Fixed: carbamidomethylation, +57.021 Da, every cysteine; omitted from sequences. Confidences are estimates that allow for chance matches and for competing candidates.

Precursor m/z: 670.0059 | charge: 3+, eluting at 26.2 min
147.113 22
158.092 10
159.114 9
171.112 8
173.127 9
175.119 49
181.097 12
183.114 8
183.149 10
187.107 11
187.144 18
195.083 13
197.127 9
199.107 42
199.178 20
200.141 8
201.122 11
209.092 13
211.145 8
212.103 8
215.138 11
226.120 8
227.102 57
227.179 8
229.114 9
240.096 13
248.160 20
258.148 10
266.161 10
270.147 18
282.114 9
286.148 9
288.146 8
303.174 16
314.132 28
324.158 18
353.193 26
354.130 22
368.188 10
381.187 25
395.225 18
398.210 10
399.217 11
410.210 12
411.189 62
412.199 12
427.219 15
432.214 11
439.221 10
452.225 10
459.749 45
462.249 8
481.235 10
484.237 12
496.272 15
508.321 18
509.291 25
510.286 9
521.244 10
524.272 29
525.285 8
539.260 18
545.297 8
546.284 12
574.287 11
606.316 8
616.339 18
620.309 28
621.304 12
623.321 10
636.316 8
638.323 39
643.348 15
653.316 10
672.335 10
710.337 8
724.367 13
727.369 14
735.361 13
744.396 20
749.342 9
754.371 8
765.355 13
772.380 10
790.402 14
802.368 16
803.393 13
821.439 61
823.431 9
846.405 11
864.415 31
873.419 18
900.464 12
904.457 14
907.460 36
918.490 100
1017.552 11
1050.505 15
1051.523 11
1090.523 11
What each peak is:
147.113  y1
248.160  y2
395.225  y3
508.321  y4
821.439  y7
918.490  y8
459.749  y8²⁺
524.272  y9²⁺
187.107  b2
381.187  b4
509.291  b5
638.323  b6
368.188  b7²⁺
864.415  b8
481.235  b9²⁺
1090.523  b10
606.316  y5-NH3
226.120  b3-H2O
620.309  b6-H2O
621.304  b6-NH3
846.405  b8-H2O
159.114  a2
353.193  a4
314.132  int PTD
410.210  int SGHK
411.189  int PPTD
427.219  int PTDL
452.225  int GHKE
484.237  int KEPE
574.287  int PTDLF
Proposed peptide: VSGHKEPEPEPPTDLFTK
ID confidence: very strong, 99%
Other possibilities: none found
Mods: none | Molecular formula: C90H138N22O30 | Precursor mass error: +0.5 ppm | Explained intensity: 43% | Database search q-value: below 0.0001 | Residues whose order the peaks leave open: V1-S2, G3-H4, P12-D14

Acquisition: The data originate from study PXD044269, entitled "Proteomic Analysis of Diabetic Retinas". Organism(s): Mus musculus. Experimental condition: strain: C57BL/6J; material: retina; extract: global proteome (no glycan enrichment). Digestion of the proteins employed trypsin. Instrument: LTQ Orbitrap Velos; fragmentation: HCD.